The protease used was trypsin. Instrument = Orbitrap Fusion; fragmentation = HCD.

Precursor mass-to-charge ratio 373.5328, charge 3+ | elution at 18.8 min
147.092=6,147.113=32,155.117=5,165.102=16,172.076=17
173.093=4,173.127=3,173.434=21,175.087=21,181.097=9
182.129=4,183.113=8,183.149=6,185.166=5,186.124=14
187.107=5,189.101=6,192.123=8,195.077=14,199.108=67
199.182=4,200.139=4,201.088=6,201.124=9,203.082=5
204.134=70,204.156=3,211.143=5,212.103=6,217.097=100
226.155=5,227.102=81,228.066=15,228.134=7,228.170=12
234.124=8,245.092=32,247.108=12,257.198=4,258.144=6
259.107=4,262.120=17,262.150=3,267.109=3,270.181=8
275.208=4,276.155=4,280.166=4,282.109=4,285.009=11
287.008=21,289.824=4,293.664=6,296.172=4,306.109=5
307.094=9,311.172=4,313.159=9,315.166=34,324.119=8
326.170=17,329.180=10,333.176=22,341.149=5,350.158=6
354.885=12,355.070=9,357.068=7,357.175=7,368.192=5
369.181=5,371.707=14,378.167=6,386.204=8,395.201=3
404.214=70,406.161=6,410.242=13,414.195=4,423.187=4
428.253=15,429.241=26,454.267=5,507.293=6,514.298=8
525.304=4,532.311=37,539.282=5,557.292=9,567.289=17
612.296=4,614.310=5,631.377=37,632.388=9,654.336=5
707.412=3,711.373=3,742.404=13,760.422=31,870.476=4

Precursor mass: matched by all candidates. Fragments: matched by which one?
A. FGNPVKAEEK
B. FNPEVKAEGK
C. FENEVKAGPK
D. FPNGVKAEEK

The answer is B. The number of matched b and y ions is 2 for A, 9 for B, 1 for C and 3 for D.

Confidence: 0.99
Fragment ions:
147.113,y1
186.124,y2-H2O
187.107,y2-NH3
204.134,y2
234.124,a2
245.092,b2-NH3
258.144,y5-NH3++
262.120,b2
311.172,int. KAE-H2O
315.166,y3-H2O
326.170,int. PEV
329.180,int. KAE
333.176,y3
341.149,int. NPE
371.707,y7-H2O++
386.204,y4-H2O
404.214,y4
428.253,int. EVKA
429.241,y8++
454.267,int. PEVK
514.298,y5-H2O
525.304,int. PEVKA
532.311,y5
631.377,y6
742.404,y7-H2O
760.422,y7